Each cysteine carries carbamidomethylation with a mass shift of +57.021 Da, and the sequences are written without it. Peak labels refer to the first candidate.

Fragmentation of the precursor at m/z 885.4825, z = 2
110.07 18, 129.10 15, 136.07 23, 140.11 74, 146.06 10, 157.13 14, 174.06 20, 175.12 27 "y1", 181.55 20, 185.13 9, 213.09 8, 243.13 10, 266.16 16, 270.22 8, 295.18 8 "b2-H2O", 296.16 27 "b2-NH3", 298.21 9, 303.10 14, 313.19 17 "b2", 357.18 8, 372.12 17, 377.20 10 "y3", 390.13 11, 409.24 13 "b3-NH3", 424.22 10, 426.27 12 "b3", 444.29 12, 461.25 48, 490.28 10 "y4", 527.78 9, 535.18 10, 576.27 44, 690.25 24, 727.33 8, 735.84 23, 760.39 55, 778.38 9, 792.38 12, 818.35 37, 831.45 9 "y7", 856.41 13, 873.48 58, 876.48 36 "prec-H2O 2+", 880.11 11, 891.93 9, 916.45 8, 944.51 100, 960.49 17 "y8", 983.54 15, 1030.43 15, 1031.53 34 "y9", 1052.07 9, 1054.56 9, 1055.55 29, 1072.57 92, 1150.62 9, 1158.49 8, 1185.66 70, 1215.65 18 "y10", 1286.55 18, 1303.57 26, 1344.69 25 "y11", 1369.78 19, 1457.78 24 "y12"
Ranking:
* QK[+56.0262]LEK[+56.0262]AENQVLAMR (prob. 85%)
Modifications: propionylation on K2 and propionylation on K5
Elemental formula: C76H132N22O24S
Monoisotopic mass: 1768.9506 Da
Precursor mass error: -0.1 ppm
Share of listed intensity explained: 20%
Bond coverage: 9 of 13
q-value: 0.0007
Organism: Homo sapiens

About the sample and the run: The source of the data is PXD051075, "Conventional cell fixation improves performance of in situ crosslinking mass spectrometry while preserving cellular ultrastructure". Organisms in this study: Escherichia coli and Homo sapiens. Experimental condition: strain: A549; material: cells; treatment: no fixation; dose: 1 mM labeling reagent; time: 30 min labeling; medium: Ham's F-12K with 10% FBS. Digest: trypsin. Fragmentation was carried out by HCD, with Orbitrap Eclipse as the instrument.